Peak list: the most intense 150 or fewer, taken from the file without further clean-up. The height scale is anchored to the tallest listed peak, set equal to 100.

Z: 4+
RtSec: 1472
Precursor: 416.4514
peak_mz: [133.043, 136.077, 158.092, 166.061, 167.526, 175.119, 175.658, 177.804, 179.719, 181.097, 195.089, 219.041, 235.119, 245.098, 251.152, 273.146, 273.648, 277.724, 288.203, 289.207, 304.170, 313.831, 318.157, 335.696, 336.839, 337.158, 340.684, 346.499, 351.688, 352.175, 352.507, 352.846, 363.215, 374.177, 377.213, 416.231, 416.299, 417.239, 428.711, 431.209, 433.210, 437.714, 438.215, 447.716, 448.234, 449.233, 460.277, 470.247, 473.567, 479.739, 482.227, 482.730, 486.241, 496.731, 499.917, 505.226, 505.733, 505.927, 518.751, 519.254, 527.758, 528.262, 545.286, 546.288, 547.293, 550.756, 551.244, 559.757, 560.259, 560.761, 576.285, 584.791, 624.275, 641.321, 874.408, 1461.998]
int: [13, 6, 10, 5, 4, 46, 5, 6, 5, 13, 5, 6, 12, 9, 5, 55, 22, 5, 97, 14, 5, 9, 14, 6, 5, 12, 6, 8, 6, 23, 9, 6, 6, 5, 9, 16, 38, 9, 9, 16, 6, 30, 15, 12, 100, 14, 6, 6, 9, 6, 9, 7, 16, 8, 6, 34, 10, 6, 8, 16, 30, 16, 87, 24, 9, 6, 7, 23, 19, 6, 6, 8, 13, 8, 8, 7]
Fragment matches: C(cam) immonium at 133.04 | y1-NH3 at 158.09 | y1 at 175.12 | b2-CH4SO at 181.10 | int GH at 195.09 | int PH at 235.12 | b2 at 245.10 | int HI at 251.15 | y4 2+ at 273.15 | y4 2+ isotope at 273.65 | y2 at 288.20 | y2 isotope at 289.21 | b3-CH4SO at 318.16 | b6 2+ at 340.68 | y3-NH3 at 431.21 | y3 at 448.23 | y3 isotope at 449.23 | y12 3+ at 473.57 | y13 3+ at 505.93 | y4 at 545.29 | y4 isotope at 546.29 | y4 2nd isotope at 547.29 | b10-H2O 2+ at 550.76 | b10-NH3 2+ at 551.24 | b10 2+ at 559.76 | b10 2+ isotope at 560.26 | b10 2+ 2nd isotope at 560.76 | y10 2+ at 584.79 | y11 2+ at 641.32
Matches:
  M[Oxidation]PHIKGHEGDPC[Carbamidomethyl]LR [99%]
Formula: C69H111N23O21S2
Precursor mass error: -0.1 ppm
Intensity explained: 57%
Bonds covered: 9 of 13
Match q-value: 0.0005
Source protein: Dickkopf-related protein 2 (Dkk2, Q9QYZ8)
Position in protein: 172-185
Organism: Mus musculus
Neutral mass: 1661.776 Da
Order not fixed by the main ion series: K5-G6, H7-D10

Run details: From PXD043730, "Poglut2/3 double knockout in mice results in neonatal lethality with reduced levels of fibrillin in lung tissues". The sample under study is from Mus musculus. The protease used was trypsin. Run on Q Exactive, fragmented with HCD.